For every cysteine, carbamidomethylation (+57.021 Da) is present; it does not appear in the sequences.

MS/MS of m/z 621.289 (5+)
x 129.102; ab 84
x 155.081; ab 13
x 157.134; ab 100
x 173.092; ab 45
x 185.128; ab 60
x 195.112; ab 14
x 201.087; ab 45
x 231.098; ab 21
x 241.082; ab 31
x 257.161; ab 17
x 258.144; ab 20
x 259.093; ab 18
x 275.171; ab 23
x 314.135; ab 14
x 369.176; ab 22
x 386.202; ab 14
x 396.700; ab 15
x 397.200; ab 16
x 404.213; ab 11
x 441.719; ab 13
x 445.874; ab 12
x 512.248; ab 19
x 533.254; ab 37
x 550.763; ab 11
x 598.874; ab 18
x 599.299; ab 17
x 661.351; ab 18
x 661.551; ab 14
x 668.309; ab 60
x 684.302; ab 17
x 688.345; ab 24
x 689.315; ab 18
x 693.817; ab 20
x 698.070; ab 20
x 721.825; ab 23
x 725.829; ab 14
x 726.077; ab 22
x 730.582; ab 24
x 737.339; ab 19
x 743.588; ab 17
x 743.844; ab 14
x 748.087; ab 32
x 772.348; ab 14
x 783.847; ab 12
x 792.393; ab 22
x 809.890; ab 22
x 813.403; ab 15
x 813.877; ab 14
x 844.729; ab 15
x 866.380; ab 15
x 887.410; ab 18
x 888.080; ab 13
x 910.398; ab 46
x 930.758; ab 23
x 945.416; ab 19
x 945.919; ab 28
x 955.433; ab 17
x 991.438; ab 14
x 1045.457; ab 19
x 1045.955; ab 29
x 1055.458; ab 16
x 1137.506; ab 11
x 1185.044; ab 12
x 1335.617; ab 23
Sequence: LAEEENKAKAEASSGDHPTDTEMKEEQK, 90%
Chemical formula: C126H204N36O53S
Calculated mass: 3101.4095 Da
Cleavages seen: 12 of 27
Order not shown by the fragments: L1-A2, E5-K9, A10-E11, A12-S13, S14-H17, P18-T19, D20-E22, Q27-K28
Peak identities:
129.102: y1-H2O
157.134: a2
185.128: b2
257.161: y2-H2O
258.144: y2-NH3
275.171: y2
314.135: internal-PTD
386.202: y3-H2O
396.700: y6 2+
404.213: y3
445.874: y11 3+
533.254: y4
661.351: y5
668.309: y11 2+
792.393: y6
866.380: y15 2+
887.410: y24 3+
945.416: y17 2+
945.919: y17 2+ isotope
1045.457: y19 2+
1045.955: y19 2+ isotope
1137.506: y9
1335.617: y11

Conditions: The sample material stems from Homo sapiens. Recorded for this sample: clinical group: histologically normal; time: fetal; material: ovary; extract: basic reversed-phase peptide fractionation; method: basic reversed-phase fractionation, LTQ Orbitrap Elite; fraction: 04. The protein sample was treated with trypsin for digestion. How were the ions fragmented? By HCD.